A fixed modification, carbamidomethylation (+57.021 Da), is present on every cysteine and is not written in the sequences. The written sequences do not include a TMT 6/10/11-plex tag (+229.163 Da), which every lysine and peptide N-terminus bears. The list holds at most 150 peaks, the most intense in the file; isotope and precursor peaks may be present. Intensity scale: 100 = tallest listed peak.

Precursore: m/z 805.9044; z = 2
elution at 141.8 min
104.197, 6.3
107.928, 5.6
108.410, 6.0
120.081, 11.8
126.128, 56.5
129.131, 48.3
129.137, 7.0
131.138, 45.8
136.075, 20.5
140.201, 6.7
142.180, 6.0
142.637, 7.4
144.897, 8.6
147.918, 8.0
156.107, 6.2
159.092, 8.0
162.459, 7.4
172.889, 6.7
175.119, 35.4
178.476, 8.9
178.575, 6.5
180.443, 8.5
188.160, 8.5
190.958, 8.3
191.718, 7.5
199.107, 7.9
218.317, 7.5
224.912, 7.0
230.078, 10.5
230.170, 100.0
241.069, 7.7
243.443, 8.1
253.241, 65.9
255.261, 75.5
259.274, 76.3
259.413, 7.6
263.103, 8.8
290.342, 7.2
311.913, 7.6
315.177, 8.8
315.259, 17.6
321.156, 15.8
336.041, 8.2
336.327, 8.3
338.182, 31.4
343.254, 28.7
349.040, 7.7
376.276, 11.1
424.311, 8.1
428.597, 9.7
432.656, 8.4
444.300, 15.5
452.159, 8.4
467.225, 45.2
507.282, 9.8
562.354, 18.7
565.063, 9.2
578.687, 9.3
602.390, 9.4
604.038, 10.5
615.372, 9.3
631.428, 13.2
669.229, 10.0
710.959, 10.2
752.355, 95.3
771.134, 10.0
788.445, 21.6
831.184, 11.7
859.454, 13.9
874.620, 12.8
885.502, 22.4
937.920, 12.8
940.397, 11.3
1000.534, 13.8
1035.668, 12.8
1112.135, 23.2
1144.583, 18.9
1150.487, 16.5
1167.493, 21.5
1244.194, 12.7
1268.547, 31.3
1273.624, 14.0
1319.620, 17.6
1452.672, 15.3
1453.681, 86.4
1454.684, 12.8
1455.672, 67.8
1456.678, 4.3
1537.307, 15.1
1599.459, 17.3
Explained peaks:
230.170: tag ion
752.355: y6
126.128: reporter ion
129.131: reporter ion
131.138: reporter ion
467.225: y3
175.119: y1
338.182: y2
1268.547: y10
343.254: b1
1167.493: y9
136.075: Y immonium
1144.583: b8
315.259: a1
1150.487: y9-NH3
321.156: y2-NH3
444.300: b2
1273.624: b9
859.454: b5
602.390: a3
159.092: W immonium
129.137: reporter ion
Peptide: ITWNDGLDEYR (very strong)
Modified residues: only the fixed ones | Formula: C69[13C]4H108N17[15N]O23 | Theoretical neutral mass: 1609.7939 Da | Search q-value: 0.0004 | Neutral mass: 1609.794 Da | Order not fixed by the main ion series: W3-D5, G6-D8

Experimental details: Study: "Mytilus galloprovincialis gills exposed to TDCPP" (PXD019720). The sample comes from Mytilus galloprovincialis. Proteolysis: trypsin. Instrument for these spectra: LTQ Orbitrap Elite.